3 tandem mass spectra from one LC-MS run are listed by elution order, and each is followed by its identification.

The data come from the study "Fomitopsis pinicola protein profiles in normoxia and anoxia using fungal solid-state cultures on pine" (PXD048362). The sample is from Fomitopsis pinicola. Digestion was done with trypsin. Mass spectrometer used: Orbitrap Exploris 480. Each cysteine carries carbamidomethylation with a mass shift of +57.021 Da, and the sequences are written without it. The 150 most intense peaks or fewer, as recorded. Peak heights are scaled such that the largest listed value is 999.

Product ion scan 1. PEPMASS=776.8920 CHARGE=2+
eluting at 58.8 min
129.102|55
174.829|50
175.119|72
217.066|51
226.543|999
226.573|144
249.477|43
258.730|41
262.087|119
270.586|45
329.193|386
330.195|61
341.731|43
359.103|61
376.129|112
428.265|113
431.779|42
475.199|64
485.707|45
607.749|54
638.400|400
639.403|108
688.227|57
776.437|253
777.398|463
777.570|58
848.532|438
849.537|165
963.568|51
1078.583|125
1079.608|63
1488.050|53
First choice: M[Oxidation]NNVDDPIPIVPGR (0.99)
Elemental formula: C66H109N19O22S | Theoretical neutral mass: 1551.7715 Da | Order not fixed by the main ion series: M1-N2, P7-I8, P9-I10, P12-G13
Annotated peaks:
y1 175.119
b2 262.087
y3 329.193
y3 isotope 330.195
b3-NH3 359.103
b3 376.129
y4 428.265
b4 475.199
y6 638.400
y6 isotope 639.403
b6-NH3 688.227
y8 848.532
y8 isotope 849.537
y9 963.568
y10 1078.583

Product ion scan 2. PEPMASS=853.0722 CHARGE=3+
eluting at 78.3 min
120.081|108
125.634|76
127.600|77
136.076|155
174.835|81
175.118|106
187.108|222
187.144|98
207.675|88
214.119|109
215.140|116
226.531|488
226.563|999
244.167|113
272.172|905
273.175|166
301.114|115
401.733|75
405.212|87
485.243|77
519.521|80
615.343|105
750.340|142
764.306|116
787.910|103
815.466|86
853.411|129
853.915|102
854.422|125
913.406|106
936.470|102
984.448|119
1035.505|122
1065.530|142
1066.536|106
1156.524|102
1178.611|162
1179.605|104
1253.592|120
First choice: VNSLSPGHIYTTMTAAYFDTDPR (0.90)
Elemental formula: C113H169N29O37S | Theoretical neutral mass: 2556.1955 Da | Order not fixed by the main ion series: V1-N2, S3-M13, T14-A15, F18-D21
Annotated peaks:
immonium F 120.081
immonium Y 136.076
y1 175.118
b2 214.119
y2 272.172
y2 isotope 273.175
y6 750.340
y7 913.406
y8 984.448
y10 1156.524
Probably co-isolated: ENGLLLEAYSPLGSNK, charge 2, m/z 852.95; its peaks: b3 301.114, y4 405.212, y6 615.343, y11 1178.611

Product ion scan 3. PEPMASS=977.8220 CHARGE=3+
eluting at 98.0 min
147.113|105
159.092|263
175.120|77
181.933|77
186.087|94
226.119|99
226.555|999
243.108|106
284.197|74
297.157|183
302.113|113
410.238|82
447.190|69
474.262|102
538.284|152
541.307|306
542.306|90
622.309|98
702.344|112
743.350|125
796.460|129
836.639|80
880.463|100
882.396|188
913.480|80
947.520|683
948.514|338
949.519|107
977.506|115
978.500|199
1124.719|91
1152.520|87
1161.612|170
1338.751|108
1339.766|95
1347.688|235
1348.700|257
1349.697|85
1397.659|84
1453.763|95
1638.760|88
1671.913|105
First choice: NAGPTGSVLM[Oxidation]IDANQVWDVPQAIEYVK (0.90)
Elemental formula: C130H203N33O42S | Theoretical neutral mass: 2930.4484 Da | Order not fixed by the main ion series: N1-A2, P4-V16, D18-V19, P20-I23, E24-V26
Annotated peaks:
y1 147.113
immonium W 159.092
b2 186.087
int AGP 226.119
b3 243.108
int PQA 297.157
int PQAI 410.238
int M[Oxidation]IDA 447.190
y8^2+ 474.262
y4 538.284
int PQAIEY 702.344
y8 947.520
y10 1161.612
y11 1347.688
y11 isotope 1348.700
y11 2nd isotope 1349.697